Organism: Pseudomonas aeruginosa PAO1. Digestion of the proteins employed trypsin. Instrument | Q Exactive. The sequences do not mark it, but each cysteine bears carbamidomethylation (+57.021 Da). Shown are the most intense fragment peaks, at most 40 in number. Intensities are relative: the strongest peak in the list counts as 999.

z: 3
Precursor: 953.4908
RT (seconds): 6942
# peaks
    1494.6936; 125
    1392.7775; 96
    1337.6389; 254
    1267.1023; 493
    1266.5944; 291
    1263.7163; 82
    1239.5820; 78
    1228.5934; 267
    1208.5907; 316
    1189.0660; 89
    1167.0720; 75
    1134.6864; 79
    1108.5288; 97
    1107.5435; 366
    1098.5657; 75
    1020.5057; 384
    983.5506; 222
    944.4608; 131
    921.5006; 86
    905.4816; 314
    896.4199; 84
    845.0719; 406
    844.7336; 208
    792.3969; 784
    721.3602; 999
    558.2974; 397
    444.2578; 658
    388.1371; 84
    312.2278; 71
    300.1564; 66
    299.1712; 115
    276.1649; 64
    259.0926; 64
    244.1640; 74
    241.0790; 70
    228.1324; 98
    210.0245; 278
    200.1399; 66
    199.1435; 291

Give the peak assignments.
276.1649,y2 +TR
444.2578,y4 +PA
558.2974,y5 +N
721.3602,y6 +Y
792.3969,y7 +A
905.4816,y8 +L
1020.5057,y9 +D
1107.5435,y10 +S
1208.5907,y11 +T
1337.6389,y12 +E
199.1435,b2 +VV
312.2278,b3 +I
1134.6864,b11
1263.7163,b12 +E
1392.7775,b13 +E
1108.5288,y20-NH3^2
200.1399,int AK
241.0790,int EE-H2O
259.0926,int EE
299.1712,int LQG
300.1564,int IDA
388.1371,int EEE

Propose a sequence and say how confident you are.
VVIDAKPLQGLEEEETSDLAYNPATR, 90%

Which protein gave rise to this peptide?
DNA-binding protein (PA0319, Q9I6H2), residues 79 to 104.

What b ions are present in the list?
b2, b3, b11, b12 and b13.

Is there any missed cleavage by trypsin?
It has none.